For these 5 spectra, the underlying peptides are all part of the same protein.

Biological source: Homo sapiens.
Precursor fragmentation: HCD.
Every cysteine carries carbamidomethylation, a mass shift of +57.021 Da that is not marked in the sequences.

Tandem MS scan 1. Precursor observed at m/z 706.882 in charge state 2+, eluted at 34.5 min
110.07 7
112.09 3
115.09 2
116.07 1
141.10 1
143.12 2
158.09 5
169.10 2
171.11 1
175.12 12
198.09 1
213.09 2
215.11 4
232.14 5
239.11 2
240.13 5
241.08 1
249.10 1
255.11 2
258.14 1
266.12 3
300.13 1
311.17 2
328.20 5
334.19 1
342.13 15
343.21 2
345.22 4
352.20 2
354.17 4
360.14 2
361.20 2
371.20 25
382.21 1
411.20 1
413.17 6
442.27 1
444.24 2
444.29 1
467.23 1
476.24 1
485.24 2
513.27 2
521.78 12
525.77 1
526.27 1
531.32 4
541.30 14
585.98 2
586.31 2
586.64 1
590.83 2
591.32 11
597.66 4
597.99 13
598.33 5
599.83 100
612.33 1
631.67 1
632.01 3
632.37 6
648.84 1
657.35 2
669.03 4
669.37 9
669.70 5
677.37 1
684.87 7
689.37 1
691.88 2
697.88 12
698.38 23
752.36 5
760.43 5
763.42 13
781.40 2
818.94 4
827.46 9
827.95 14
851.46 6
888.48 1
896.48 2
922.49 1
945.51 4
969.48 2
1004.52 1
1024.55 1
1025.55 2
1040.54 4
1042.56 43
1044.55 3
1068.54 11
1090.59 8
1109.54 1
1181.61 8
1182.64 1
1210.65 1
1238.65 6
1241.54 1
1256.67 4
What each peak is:
175.12: y1 +R
232.14: y2 +G
345.22: y3 +I
444.29: y4 +V
531.32: y5 +S
632.37: y6 +T
760.43: y7 +Q
888.48: y8 +Q
945.51: y9 +G
1042.56: y10 +P
521.78: y10^2
599.83: y11^2 +R
657.35: y12^2 +D
371.20: b3 +VDR
781.40: b7
969.48: b9 +TS
485.24: b9^2
1068.54: b10 +V
1181.61: b11 +I
591.32: b11^2
1238.65: b12 +G
158.09: y1-NH3
215.11: y2-NH3
328.20: y3-NH3
1024.55: y10-H2O
1025.55: y10-NH3
513.27: y10-NH3^2
590.83: y11-H2O^2
648.84: y12-NH3^2
354.17: b3-NH3
476.24: b9-H2O^2
525.77: b10-H2O^2
526.27: b10-NH3^2
343.21: a3
1040.54: a10
1210.65: a12
697.88: precursor-H2O^2
698.38: precursor-NH3^2
143.12: int. IG-CO
171.11: int. IG
411.20: int. PGQQ
112.09: immonium R-NH3
Potential peptides:
* VDRPGQQTSVIGR, 99%

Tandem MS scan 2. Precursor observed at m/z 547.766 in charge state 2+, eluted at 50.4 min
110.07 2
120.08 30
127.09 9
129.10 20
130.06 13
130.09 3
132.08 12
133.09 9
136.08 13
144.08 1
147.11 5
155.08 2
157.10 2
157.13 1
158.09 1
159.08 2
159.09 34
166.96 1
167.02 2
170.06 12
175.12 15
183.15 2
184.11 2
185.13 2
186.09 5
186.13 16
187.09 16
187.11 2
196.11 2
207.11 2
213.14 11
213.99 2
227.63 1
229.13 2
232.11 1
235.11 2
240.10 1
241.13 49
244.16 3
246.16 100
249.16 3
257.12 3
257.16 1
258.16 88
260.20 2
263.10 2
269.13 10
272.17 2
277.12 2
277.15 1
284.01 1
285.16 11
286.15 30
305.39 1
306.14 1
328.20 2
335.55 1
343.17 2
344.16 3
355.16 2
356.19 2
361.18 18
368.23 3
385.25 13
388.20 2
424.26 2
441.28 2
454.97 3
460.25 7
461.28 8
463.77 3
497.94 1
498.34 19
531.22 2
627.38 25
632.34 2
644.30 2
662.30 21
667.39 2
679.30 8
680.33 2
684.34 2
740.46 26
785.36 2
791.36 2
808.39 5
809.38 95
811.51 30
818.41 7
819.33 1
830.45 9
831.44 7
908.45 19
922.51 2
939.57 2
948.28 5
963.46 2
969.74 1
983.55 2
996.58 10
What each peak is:
175.12: y1 +R
246.16: y2 +A
361.18: y3 +N(deam)
460.25: y4 +V
662.30: y6 +DS
809.38: y7 +F
908.45: y8 +V
286.15: b2 +WV
158.09: y1-NH3
229.13: y2-NH3
343.17: y3-H2O
344.16: y3-NH3
644.30: y6-H2O
258.16: a2
187.11: int. SV
235.11: int. FD-CO
263.10: int. FD
120.08: immonium F
159.09: immonium W
Potential peptides:
* WVFDSVN(deam)AR, 99%

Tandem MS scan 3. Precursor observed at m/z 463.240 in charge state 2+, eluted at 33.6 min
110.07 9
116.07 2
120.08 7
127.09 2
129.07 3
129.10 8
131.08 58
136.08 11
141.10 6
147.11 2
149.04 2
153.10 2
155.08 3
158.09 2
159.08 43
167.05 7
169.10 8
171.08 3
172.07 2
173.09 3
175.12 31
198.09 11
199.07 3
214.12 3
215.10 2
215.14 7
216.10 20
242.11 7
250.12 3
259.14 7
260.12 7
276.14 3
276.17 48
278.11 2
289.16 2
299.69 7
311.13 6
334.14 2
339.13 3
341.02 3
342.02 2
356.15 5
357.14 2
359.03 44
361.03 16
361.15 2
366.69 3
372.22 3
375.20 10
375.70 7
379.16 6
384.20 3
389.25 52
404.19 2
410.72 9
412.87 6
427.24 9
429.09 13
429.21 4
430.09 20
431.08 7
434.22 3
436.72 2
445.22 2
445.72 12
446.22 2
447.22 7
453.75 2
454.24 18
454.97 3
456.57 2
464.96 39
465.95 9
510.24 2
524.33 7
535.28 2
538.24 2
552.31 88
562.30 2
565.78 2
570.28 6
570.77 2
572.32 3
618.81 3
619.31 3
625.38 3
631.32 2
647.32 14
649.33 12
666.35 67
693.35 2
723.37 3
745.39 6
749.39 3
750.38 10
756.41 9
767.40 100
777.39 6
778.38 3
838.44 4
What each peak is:
175.12: y1 +R
276.17: y2 +T
389.25: y3 +I
552.31: y4 +Y
666.35: y5 +N
767.40: y6 +T
384.20: y6^2
838.44: y7 +A
159.08: b2 +SA
260.12: b3 +T
158.09: y1-NH3
259.14: y2-NH3
372.22: y3-NH3
535.28: y4-NH3
649.33: y5-NH3
749.39: y6-H2O
750.38: y6-NH3
375.20: y6-H2O^2
410.72: y7-H2O^2
242.11: b3-H2O
356.15: b4-H2O
357.14: b4-NH3
131.08: a2
454.24: precursor-H2O^2
155.08: int. AT-H2O
173.09: int. AT
198.09: int. TN-H2O
215.14: int. IT
216.10: int. TN
250.12: int. NY-CO
278.11: int. NY
361.15: int. TNY-H2O
379.16: int. TNY
136.08: immonium Y
Potential peptides:
* SATNYITR, 99%

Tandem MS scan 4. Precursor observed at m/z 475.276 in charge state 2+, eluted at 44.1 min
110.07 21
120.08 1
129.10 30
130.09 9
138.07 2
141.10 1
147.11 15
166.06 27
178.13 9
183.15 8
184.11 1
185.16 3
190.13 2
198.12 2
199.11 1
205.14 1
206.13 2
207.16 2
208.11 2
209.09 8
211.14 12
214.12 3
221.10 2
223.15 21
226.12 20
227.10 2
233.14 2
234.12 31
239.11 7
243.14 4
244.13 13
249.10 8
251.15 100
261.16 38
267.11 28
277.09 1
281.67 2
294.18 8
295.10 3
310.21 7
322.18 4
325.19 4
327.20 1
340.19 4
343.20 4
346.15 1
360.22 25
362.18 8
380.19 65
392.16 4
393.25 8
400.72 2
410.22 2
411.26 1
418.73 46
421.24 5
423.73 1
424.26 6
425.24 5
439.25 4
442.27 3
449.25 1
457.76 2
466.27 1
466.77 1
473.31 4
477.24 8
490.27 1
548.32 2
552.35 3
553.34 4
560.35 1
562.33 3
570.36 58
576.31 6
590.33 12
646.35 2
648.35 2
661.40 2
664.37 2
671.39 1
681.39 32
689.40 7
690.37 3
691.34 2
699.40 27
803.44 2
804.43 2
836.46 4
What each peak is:
147.11: y1 +K
261.16: y2 +N
360.22: y3 +V
473.31: y4 +I
570.36: y5 +P
699.40: y6 +E
836.46: y7 +H
418.73: y7^2
251.15: b2 +LH
380.19: b3 +E
477.24: b4 +P
590.33: b5 +I
689.40: b6 +V
803.44: b7 +N
129.10: y1-H2O
130.09: y1-NH3
243.14: y2-H2O
244.13: y2-NH3
343.20: y3-NH3
681.39: y6-H2O
410.22: y7-NH3^2
233.14: b2-H2O
362.18: b3-H2O
671.39: b6-H2O
223.15: a2
449.25: a4
562.33: a5
661.40: a6
466.27: precursor-H2O^2
466.77: precursor-NH3^2
183.15: int. PI-CO
199.11: int. EP-CO
209.09: int. EP-H2O
211.14: int. PI
214.12: int. VN
227.10: int. EP
239.11: int. HE-CO
249.10: int. HE-H2O
267.11: int. HE
310.21: int. PIV
322.18: int. EPI-H2O
327.20: int. IVN
340.19: int. EPI
424.26: int. PIVN
439.25: int. EPIV
110.07: immonium H
Potential peptides:
* LHEPIVNK, 99%

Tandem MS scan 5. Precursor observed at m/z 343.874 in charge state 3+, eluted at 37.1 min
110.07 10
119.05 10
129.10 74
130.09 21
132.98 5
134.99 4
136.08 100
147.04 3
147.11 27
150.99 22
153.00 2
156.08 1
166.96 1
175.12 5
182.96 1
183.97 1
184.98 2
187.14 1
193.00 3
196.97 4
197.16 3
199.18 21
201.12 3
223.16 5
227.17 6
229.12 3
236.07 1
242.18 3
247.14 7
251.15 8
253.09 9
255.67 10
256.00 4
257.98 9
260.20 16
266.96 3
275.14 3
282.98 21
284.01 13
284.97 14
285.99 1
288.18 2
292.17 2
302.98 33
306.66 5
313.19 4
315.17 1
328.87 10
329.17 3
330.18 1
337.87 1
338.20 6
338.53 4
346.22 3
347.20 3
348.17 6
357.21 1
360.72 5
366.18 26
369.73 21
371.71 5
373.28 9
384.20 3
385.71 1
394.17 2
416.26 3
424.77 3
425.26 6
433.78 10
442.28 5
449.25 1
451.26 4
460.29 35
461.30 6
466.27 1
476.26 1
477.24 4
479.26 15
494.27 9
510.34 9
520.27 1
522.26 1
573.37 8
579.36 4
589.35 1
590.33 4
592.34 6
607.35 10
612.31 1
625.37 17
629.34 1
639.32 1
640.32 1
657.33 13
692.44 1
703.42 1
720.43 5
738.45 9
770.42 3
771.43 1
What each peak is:
147.11: y1 +K
260.20: y2 +I
373.28: y3 +I
187.14: y3^2
510.34: y4 +H
255.67: y4^2
625.37: y5 +D
313.19: y5^2
738.45: y6 +L
369.73: y6^2
433.78: y7^2 +K
292.17: b2 +YK
520.27: b4 +LD
657.33: b5 +H
329.17: b5^2
770.42: b6 +I
385.71: b6^2
129.10: y1-H2O
130.09: y1-NH3
242.18: y2-H2O
607.35: y5-H2O
720.43: y6-H2O
360.72: y6-H2O^2
424.77: y7-H2O^2
425.26: y7-NH3^2
275.14: b2-NH3
639.32: b5-H2O
629.34: a5
337.87: precursor-H2O^3
199.18: int. II-CO
201.12: int. LD-CO
223.16: int. HI-CO
227.17: int. II
229.12: int. LD
251.15: int. HI
253.09: int. DH
357.21: int. KLD
366.18: int. LDH
479.26: int. LDHI
494.27: int. KLDH
110.07: immonium H
136.08: immonium Y
Potential peptides:
* YKLDHIIK, 99%

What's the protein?
Pescadillo homolog (PES1, O00541).

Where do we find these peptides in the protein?
SATNYITR (13-20), LHEPIVNK (74-81), YKLDHIIK (114-121), VDRPGQQTSVIGR (378-390), WVFDSVNAR (397-405).

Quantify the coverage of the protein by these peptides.
46 of the 588 residues, or 8%.